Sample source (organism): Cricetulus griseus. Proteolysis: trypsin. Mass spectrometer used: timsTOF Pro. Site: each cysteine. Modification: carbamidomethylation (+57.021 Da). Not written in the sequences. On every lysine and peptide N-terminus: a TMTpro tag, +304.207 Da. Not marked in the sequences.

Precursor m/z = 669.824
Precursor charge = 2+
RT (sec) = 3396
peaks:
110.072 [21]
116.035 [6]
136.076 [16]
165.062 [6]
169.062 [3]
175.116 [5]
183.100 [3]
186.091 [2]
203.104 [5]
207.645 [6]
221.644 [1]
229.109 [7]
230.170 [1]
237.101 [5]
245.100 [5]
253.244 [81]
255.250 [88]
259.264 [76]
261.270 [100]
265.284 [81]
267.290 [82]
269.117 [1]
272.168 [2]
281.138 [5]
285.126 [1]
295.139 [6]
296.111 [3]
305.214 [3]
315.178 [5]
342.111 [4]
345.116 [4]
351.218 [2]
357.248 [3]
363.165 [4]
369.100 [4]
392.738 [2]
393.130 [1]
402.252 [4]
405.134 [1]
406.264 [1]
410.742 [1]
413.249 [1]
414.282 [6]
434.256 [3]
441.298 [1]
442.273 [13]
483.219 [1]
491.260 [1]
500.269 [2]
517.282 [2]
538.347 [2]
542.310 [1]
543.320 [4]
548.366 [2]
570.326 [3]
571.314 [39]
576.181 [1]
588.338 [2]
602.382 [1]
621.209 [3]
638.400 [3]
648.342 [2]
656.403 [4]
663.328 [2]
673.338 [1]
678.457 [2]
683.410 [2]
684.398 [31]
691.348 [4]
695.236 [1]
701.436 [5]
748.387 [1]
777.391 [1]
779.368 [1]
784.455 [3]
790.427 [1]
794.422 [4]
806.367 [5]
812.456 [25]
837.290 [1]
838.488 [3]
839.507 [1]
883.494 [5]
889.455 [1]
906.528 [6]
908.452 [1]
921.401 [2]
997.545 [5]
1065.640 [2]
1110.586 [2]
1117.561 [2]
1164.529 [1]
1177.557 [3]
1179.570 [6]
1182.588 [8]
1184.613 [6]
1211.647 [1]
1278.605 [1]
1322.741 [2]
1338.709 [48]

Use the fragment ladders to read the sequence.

The precursor at m/z 669.824, charge 2+, has a neutral mass of 1337.633 Da.

b series, read from the N-terminus, beginning at a proton (1.007):
b1 442.273: +441.266 = H with the terminal +304.21
b2 571.314: +129.041 = E
b3 684.398: +113.084 = L/I
b4 812.456: +128.058 = Q
b5 883.494: +71.038 = A
b6 997.545: +114.051 = N
Interval from the last b ion to the full peptide (MH+ less H2O): 323.09 = a gap that could be C(+57.02) + Y

Reading, N- to C-terminus: HELQAN[323.09] (unresolved stretches are given as masses). I and L are not distinguished.

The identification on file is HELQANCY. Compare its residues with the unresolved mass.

Gap 323.09 -> C(cam)Y (323.094)
Total: 1337.636 Da calculated, 1337.633 Da from the precursor.

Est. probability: 0.95
Fragment annotation: [(110.072, "immonium H"), (136.076, "immonium Y"), (305.214, "whole tag"), (342.111, "y2"), (414.282, "a1"), (442.273, "b1"), (543.320, "a2"), (571.314, "b2"), (656.403, "a3"), (684.398, "b3"), (812.456, "b4"), (883.494, "b5"), (997.545, "b6")]